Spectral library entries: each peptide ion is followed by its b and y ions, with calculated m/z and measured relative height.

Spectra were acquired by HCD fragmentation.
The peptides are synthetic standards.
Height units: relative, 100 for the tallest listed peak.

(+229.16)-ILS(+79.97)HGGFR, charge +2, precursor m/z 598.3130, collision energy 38
175.119	100	y1
322.187	8	y2
343.254	83	b1
379.209	10	y3
436.230	24	y4
456.338	31	b2
573.289	34	y5

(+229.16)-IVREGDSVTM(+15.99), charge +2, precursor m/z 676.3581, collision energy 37
166.053	14	y1
267.101	15	y2
343.254	10	b1
392.748	2	b5^2+
442.323	8	b2
450.261	100	b6^2+
493.777	27	b7^2+
543.311	14	b8^2+
593.835	17	b9^2+
899.515	9	b6
986.547	7	b7
1009.462	1	y9
1085.615	4	b8
1186.663	1	b9

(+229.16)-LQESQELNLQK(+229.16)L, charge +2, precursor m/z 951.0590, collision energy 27
343.254	37	b1
471.313	21	b2
489.360	30	y2
600.355	28	b3
617.418	22	y3
687.387	12	b4
730.502	13	y4
779.936	3	y11^2+
815.446	12	b5
844.545	22	y5
885.512	100	b11^2+
944.489	26	b6
957.629	22	y6
1057.573	15	b7
1086.672	8	y7
1171.616	11	b8
1214.731	5	y8
1284.700	8	b9
1301.763	14	y9
1412.758	9	b10
1430.805	7	y10
1558.864	8	y11

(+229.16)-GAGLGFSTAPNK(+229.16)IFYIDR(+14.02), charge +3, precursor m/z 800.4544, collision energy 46
120.081	52	imm F
189.135	100	y1
287.192	26	b1
304.162	6	y2
358.229	21	b2
415.250	49	b3
417.246	4	y3
528.334	30	b4
580.309	4	y4
585.356	54	b5
599.363	1	y7^2+
704.911	3	y9^2+
727.377	6	y5
732.424	15	b6
780.451	2	b12^2+
819.456	11	b7
840.461	4	y6
920.504	7	b8
991.541	6	b9
1202.637	1	b11
1408.815	3	y9
1479.852	1	y10

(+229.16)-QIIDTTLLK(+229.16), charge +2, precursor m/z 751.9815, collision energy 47
358.229	100	b1
376.276	29	y1
471.313	29	b2
489.360	12	y2
584.397	7	b3
602.444	5	y3
699.424	17	b4
703.492	2	y4
800.472	5	b5
804.539	3	y5
901.519	3	b6
919.566	1	y6

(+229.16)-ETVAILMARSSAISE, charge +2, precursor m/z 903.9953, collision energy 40
148.060	7	y1
235.092	17	y2
359.213	83	b1
460.260	70	b2
559.329	52	b3
607.860	9	b9^2+
630.366	100	b4
651.376	3	b10^2+
694.892	8	b11^2+
730.411	11	b12^2+
743.450	85	b5
749.379	6	y7
820.416	7	y8
830.469	6	b14^2+
856.534	55	b6
951.456	7	y9
987.575	14	b7
1058.612	8	b8
1064.541	13	y10
1177.625	9	y11
1248.662	20	y12
1347.730	5	y13
1448.778	9	y14

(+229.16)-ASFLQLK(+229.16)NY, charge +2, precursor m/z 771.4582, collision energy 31
301.207	42	b1
388.239	25	b2
535.308	45	b3
623.900	100	b7^2+
648.392	55	b4
653.382	47	y3
680.921	91	b8^2+
766.466	51	y4
776.450	79	b5
889.534	48	b6
894.525	49	y5
1007.609	40	y6
1154.677	27	y7
1241.709	57	y8

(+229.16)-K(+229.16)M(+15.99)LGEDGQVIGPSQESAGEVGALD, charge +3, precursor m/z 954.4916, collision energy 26
247.129	10	y2
375.187	3	y4
474.256	5	y5
574.823	3	b6^2+
667.363	13	b8^2+
716.897	46	b9^2+
773.439	100	b10^2+
801.950	25	b11^2+
818.389	2	y9
893.992	5	b13^2+
958.022	7	b14^2+
1022.543	15	b15^2+
1066.059	6	b16^2+
1101.578	10	b17^2+
1130.088	5	b18^2+
1148.639	2	b6
1194.609	19	b19^2+
1244.144	10	b20^2+
1259.575	2	y13
1272.654	3	b21^2+
1308.173	6	b22^2+
1316.596	6	y14
1429.681	2	y15
1545.871	2	b10

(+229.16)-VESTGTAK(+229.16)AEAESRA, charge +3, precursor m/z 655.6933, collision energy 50
246.156	12	y2
329.239	59	b1
333.188	100	y3
458.281	67	b2
462.231	27	y4
533.268	36	y5
545.313	42	b3
616.866	29	b8^2+
646.361	15	b4
652.385	13	b9^2+
662.310	21	y6
703.382	35	b5
716.906	15	b10^2+
733.348	16	y7
804.430	23	b6
875.467	16	b7

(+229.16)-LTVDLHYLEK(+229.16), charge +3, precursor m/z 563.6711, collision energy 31
343.254	3	b1
376.276	20	y1
444.302	4	b2
454.774	89	b6^2+
459.766	26	y5^2+
505.318	50	y2
516.308	35	y6^2+
536.305	35	b7^2+
543.370	1	b3
592.847	8	b8^2+
618.402	81	y3
657.369	10	b9^2+
658.397	100	b4
673.880	2	y9^2+
771.481	90	b5
781.466	93	y4
908.540	6	b6
918.525	2	y5